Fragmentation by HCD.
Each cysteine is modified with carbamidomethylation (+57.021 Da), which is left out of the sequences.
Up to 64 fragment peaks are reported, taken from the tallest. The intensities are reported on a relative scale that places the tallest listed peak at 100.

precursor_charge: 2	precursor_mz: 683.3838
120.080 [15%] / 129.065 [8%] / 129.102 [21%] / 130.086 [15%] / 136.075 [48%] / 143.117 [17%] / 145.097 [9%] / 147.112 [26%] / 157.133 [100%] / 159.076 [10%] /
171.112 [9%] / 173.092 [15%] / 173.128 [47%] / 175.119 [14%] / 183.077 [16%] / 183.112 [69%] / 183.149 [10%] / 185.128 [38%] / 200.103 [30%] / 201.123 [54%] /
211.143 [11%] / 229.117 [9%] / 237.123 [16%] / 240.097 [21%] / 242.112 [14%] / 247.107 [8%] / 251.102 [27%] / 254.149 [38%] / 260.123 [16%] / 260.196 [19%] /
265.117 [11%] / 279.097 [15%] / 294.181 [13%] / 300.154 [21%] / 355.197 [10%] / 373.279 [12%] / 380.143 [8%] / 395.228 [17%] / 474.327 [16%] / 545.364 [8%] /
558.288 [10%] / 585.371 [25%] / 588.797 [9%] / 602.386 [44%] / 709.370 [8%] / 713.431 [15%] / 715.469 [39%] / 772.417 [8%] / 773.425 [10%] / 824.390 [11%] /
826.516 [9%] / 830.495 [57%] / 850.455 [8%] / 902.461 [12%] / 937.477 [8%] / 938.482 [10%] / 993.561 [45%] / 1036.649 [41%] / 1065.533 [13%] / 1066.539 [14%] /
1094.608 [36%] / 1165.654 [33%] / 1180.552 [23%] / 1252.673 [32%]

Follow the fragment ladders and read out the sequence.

Precursor m/z 683.3838 at 2+ works out to 1364.753 Da neutral mass.

y series, reading in from the C-terminus, initial value water plus a proton (19.018):
y1 147.112: +128.094 = K
y2 260.196: +113.084 = L/I
y3 373.279: +113.083 = L/I
y4 474.327: +101.048 = T
y5 545.364: +71.037 = A
y6 602.386: +57.022 = G
y7 715.469: +113.083 = L/I
y8 830.495: +115.026 = D
y9 993.561: +163.066 = Y
y10 1094.608: +101.047 = T
y12 1252.673: +158.065 = perhaps A + S, or G + T (order unknown)
Delta (MH+ - last y): 113.09 = L/I

Partial sequence: L[158.065 Da]TYDLGATLLK. Leu and Ile weigh the same, so both are written L.

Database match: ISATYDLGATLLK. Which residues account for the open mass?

Gap 158.065 -> SA (158.069)
The peptide's calculated mass is 1364.755 Da.

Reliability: secure
Assignments: 129.07 [GA internal]; 129.10 [y(1)-18]; 130.09 [y(1)-17]; 136.08 [imm(Y)]; 143.12 [LG-28 internal]; 145.10 [AT-28 internal]; 147.11 [y(1)]; 159.08 [SA internal]; 171.11 [LG internal]; 173.09 [AT internal]; 173.13 [a(2)]; 183.11 [b(2)-18]; 201.12 [b(2)]; 229.12 [DL internal]; 237.12 [TY-28 internal]; 242.11 [SAT-18 internal]; 247.11 [TY-18 internal]; 251.10 [YD-28 internal]; 254.15 [b(3)-18]; 260.12 [SAT internal]; 260.20 [y(2)]; 265.12 [TY internal]; 279.10 [YD internal]; 355.20 [b(4)-18]; 373.28 [y(3)]; 380.14 [TYD internal]; 474.33 [y(4)]; 545.36 [y(5)]; 602.39 [y(6)]; 715.47 [y(7)]; 830.50 [y(8)]; 993.56 [y(9)]; 1094.61 [y(10)]; 1252.67 [y(12)]